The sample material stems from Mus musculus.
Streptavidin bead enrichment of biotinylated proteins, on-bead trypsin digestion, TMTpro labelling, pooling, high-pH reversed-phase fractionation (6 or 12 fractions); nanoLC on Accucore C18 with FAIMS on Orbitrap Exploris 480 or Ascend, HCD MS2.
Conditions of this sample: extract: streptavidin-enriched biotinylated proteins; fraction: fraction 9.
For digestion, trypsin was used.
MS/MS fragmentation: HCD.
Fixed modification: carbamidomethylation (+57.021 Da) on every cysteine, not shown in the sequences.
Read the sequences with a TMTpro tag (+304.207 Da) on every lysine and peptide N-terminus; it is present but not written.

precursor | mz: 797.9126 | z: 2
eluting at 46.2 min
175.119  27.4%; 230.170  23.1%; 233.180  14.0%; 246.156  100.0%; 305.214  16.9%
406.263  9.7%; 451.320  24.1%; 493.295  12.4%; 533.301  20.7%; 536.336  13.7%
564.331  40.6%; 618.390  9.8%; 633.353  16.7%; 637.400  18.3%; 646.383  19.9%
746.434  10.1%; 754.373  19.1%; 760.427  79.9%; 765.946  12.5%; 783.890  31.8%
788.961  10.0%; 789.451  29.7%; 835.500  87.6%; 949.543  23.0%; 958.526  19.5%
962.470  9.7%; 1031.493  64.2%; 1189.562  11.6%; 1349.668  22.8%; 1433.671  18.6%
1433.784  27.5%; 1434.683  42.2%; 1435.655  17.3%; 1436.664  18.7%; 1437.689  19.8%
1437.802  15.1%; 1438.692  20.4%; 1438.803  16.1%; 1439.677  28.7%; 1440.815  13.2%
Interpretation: TSAS(-h2o)IGSLCADAR (confidence 90%)
Modified residues: dehydration on S4
Molecular formula: C59[13C]7H112N18[15N]2O23S
Calculated mass: 1593.8105 Da
Precursor error: +0.1 ppm
Cleavages seen: 7 of 12
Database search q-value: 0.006
Species: Mus musculus
Neutral mass: 1593.811 Da
Order not fixed by the main ion series: G6-D11
Annotation: y1 at 175.119; y2 at 246.156; tag ion at 305.214; b1 at 406.263; b2 at 493.295; a3 at 536.336; b3 at 564.331; b4 at 633.353; b5 at 746.434; y9 at 962.470; y10 at 1031.493; y12 at 1189.562; b11 at 1349.668